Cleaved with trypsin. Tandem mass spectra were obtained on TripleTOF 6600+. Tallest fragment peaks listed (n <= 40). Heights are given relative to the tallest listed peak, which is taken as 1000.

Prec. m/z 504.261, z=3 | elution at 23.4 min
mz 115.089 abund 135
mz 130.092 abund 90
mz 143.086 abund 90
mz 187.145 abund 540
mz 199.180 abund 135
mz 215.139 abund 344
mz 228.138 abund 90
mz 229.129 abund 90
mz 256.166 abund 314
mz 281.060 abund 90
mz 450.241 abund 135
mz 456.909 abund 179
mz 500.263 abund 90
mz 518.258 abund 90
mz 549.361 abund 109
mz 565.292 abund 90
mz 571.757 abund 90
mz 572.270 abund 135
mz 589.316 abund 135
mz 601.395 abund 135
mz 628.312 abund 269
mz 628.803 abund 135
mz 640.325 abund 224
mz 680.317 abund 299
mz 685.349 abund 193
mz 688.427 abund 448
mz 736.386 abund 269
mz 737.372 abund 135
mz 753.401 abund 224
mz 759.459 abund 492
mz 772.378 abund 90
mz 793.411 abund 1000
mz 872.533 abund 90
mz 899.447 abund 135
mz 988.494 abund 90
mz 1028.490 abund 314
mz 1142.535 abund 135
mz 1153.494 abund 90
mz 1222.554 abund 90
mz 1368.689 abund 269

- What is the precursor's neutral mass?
  By the relation M = (m/z − 1.00728) × 3, M is 1509.761 Da.

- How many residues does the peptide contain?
  Peptide length = 13 residues.

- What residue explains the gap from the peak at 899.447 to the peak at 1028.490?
  Taking the difference yields 129.043, in agreement with glutamate (E), residue mass 129.043.

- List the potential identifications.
  AAILNEYFAHAYK, 99%

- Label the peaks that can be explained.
  256.166	b3
1028.490	y8
628.312	y10²⁺
736.386	y6
1368.689	y11
456.909	y11³⁺
115.089	a2
589.316	y5
899.447	y7
1142.535	y9
500.263	y4-H2O
571.757	y9²⁺